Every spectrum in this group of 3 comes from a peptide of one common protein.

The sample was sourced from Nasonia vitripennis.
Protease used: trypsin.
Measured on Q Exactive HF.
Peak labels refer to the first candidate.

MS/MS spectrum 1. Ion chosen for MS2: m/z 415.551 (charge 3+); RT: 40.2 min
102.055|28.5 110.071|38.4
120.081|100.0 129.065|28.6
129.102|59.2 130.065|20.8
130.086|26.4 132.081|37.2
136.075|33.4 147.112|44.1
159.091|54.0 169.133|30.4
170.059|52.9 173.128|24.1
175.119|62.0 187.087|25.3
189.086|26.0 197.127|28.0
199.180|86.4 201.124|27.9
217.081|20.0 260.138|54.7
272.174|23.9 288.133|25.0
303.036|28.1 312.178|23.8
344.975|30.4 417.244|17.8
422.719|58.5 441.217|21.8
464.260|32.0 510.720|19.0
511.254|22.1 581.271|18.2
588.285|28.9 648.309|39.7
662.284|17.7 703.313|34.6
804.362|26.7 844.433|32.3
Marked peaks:
ion	m/z
y1 +K	147.112
y4 +SNY	511.254
y5 +H	648.309
y7 +PV	844.433
y7^2+	422.719
b2 +TW	288.133
y1-H2O	129.102
y1-NH3	130.086
a2	260.138
imm H	110.071
imm Y	136.075
imm W	159.091
Possible identities:
* TWLPVHSNYK (confidence 99%)
Likely interfering peptide: LIDTTDFEHR, charge 3, m/z 416.21; its peaks: y1 175.119, y2 312.178, y3 441.217, y4 588.285, y5 703.313, y6 804.362

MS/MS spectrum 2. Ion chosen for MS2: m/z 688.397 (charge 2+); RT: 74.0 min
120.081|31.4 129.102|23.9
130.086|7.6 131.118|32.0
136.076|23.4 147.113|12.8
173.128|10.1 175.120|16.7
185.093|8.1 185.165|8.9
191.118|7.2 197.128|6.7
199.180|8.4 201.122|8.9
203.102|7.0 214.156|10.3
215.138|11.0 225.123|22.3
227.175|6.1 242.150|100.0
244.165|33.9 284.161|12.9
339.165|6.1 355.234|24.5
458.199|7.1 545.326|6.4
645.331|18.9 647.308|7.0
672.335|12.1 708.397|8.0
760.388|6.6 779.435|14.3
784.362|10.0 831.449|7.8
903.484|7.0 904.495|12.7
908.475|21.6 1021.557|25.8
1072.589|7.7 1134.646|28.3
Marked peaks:
ion	m/z
y1 +K	147.113
y2 +P	244.165
y5 +TSI	545.326
y6 +Y	708.397
y7 +A	779.435
y8 +E	908.475
y9 +L	1021.557
y10 +I	1134.646
b2 +LQ	242.150
b3 +I	355.234
y1-H2O	129.102
y1-NH3	130.086
b2-NH3	225.123
a2	214.156
int SI-CO	173.128
int IL-CO	199.180
int SI	201.122
int IL	227.175
imm Y	136.076
Possible identities:
* LQILEAYTSIPK (confidence 99%)

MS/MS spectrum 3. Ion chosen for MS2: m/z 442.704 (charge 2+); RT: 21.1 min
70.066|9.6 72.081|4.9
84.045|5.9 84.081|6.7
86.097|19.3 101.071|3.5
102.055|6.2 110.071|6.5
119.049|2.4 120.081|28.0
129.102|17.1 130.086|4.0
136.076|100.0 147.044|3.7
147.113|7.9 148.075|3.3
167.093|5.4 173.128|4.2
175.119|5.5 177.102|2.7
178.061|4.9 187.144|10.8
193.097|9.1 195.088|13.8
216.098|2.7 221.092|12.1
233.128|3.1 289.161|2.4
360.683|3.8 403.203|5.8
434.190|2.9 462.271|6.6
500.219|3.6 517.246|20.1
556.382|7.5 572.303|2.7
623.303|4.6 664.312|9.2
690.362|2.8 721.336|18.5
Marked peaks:
ion	m/z
y1 +R	175.119
y2 +N	289.161
y3 +N	403.203
y4 +N	517.246
y5 +F	664.312
y6 +G	721.336
b2 +YG	221.092
y4-NH3	500.219
a2	193.097
parent-NH3^2+	434.190
imm F	120.081
imm Y	136.076
Possible identities:
* YGFNNNR (confidence 99%)

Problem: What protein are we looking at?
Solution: alpha-glucosidase (A0A7M6URF2).

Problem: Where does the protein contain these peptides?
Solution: LQILEAYTSIPK (304-315), YGFNNNR (377-383), TWLPVHSNYK (459-468).

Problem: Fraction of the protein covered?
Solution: Sequence coverage: 29/583 residues, 5%.